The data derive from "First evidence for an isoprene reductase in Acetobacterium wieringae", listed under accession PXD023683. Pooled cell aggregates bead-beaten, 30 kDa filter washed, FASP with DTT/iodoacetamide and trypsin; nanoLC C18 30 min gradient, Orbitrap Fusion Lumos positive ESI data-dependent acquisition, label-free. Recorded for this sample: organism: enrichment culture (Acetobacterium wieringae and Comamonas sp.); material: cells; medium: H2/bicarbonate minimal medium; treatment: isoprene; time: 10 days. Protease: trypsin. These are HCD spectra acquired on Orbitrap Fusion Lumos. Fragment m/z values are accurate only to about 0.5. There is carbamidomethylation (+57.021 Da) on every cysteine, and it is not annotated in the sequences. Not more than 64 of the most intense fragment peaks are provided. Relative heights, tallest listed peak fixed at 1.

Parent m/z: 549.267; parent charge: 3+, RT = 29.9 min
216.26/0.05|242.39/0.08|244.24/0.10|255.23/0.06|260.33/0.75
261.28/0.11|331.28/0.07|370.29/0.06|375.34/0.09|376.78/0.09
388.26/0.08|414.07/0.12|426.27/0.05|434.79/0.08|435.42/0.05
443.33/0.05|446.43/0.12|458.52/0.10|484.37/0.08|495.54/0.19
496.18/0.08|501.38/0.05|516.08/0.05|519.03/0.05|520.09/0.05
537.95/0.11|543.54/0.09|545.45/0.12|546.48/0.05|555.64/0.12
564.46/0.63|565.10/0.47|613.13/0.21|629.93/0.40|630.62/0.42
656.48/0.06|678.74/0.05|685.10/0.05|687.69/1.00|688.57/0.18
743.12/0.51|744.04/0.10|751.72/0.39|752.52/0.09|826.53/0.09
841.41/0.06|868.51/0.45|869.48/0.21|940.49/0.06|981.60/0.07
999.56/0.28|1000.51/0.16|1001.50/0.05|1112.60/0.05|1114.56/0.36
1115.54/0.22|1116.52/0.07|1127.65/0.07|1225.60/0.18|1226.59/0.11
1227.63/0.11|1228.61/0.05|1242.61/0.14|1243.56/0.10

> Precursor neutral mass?
From (m/z − 1.00728) × 3 we get 1644.779 Da.

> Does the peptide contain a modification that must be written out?
No, there is none to report.

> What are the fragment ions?
260.33 -> y2 | 375.34 -> y3 | 446.43 -> y4 | 545.45 -> y5 | 458.52 -> y8++ | 516.08 -> y9++ | 1127.65 -> y10 | 564.46 -> y10++ | 376.78 -> y10+++ | 629.93 -> y11++ | 687.69 -> y12++ | 751.72 -> y13++ | 388.26 -> b4 | 242.39 -> y2-H2O | 555.64 -> y10-H2O++ | 255.23 -> b3-H2O | 370.29 -> b4-H2O | 435.42 -> b8-H2O++ | 685.10 -> b13-H2O++ | 543.54 -> parent-H2O+++ | 546.48 -> y5 isotope

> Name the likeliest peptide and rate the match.
GSQDMPDRDVVADLK
Confidence: 99%
Runners-up: none found